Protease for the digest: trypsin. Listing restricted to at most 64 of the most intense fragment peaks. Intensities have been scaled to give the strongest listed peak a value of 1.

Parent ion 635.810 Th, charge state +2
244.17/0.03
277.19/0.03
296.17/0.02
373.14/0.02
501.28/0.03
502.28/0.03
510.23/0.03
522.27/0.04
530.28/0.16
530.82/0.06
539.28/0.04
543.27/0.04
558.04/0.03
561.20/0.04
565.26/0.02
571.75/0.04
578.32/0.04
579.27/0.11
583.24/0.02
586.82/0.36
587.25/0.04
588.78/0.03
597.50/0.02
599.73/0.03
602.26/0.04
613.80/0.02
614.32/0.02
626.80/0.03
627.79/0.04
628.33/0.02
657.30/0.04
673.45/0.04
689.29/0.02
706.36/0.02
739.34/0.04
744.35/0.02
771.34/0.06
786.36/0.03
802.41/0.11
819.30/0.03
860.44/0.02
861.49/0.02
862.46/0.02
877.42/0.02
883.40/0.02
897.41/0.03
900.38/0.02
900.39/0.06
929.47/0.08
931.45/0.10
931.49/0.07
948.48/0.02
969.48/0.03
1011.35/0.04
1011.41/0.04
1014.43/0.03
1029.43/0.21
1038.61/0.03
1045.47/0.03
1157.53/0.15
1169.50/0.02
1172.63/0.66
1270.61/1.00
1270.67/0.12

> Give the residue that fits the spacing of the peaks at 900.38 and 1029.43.
The distance between the peaks is 129.05, which fits the residue mass of glutamate (E), 129.04.

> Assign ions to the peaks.
ion	m/z
y2 +PK	244.17
y4 +VS(+79.97)	510.23
y5 +F	657.30
y6 +N	771.34
y7 +E	900.38
y8 +E	1029.43
y9 +K	1157.53
y9²⁺	579.27
b5	614.32
b7 +FV	860.44
y7-H3PO4	802.41
y8-H3PO4	931.45
y8-H2O	1011.41
y9-H3PO4²⁺	530.28
b6-NH3	744.35
b8-H3PO4	929.47
parent-H3PO4²⁺	586.82
parent-H2O²⁺	626.80
parent	1270.61
int. EEN	373.14

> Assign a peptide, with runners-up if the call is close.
{"IKEENFVS(+79.97)PK": "secure"}

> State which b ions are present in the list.
b5 and b7.